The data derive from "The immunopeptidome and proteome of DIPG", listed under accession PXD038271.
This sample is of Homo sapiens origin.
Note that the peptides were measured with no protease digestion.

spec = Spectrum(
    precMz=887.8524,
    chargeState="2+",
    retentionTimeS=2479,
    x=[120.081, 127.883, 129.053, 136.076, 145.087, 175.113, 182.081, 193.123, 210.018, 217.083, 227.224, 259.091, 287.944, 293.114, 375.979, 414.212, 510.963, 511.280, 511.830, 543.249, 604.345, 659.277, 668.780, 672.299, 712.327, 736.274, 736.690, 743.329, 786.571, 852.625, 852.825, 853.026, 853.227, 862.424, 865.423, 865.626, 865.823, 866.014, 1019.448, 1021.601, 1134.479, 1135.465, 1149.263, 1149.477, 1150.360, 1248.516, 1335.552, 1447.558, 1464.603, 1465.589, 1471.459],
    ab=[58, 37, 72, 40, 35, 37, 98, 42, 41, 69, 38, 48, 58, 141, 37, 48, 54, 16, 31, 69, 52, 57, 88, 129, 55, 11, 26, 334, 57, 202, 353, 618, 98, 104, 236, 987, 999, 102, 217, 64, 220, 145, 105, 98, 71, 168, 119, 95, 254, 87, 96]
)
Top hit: RAADEEAFEDNSEEY
P(correct): 0.99
PTMs: none | Molecular formula: C73H103N19O33 | Precursor mass error: -3.6 ppm | Bond coverage: 10 of 14 | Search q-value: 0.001 | Protein match: Exportin-2 (CSE1L, P55060) | Position in protein: 355-369 | Protein's organism: Homo sapiens | Neutral mass: 1773.690 Da
Ion assignments: b7 = 743.329, b13 = 1464.603, b10 = 1134.479, b9 = 1019.448, b11 = 1248.516, y2-H2O = 293.114, b6 = 672.299, b12 = 1335.552, y1 = 182.081, b13-NH3 = 1447.558, b5 = 543.249, Imm-F = 120.081, b12-H2O^2 = 659.277, b4 = 414.212, Imm-Y = 136.076